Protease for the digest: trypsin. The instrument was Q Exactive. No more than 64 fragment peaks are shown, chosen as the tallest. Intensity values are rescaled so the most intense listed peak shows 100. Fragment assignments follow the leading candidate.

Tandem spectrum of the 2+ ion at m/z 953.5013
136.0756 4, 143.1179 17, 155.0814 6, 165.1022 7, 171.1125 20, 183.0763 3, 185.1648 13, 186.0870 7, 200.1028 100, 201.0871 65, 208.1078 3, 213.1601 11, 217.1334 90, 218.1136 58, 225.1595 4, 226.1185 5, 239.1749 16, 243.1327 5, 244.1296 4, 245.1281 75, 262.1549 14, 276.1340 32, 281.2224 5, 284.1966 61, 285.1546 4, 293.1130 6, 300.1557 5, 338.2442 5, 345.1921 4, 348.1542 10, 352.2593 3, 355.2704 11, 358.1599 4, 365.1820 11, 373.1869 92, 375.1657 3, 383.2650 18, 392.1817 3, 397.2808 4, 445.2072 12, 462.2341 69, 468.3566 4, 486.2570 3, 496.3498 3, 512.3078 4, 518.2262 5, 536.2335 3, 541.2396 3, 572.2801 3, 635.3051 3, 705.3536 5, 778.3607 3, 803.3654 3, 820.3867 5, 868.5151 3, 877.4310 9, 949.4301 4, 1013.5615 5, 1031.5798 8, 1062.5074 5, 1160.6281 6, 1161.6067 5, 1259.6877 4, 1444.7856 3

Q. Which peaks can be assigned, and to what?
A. y2 = 218.1136, y3 = 365.1820, y4 = 462.2341, b2 = 171.1125, b3 = 284.1966, b4 = 383.2650, b5 = 496.3498, b8 = 868.5151, b9 = 1031.5798, b10 = 1160.6281, b11 = 1259.6877, y2-H2O = 200.1028, y2-NH3 = 201.0871, y3-NH3 = 348.1542, y4-NH3 = 445.2072, b9-H2O = 1013.5615, a2 = 143.1179, a4 = 355.2704, a5 = 468.3566, int(VGQ) = 285.1546, int(LED) = 358.1599, int(QPF) = 373.1869, int(YEV) = 392.1817, int(LEDK) = 486.2570, int(EDKY) = 536.2335, imm(Y) = 136.0756

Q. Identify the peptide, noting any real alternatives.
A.
* GILVLEDKYEVGQPFQA - 0.99

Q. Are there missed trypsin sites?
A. 1, namely after K8.

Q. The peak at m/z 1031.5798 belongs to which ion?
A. The signal at m/z 1031.5798 corresponds to b9, namely the first 9 residues (GILVLEDKY), charge 1+.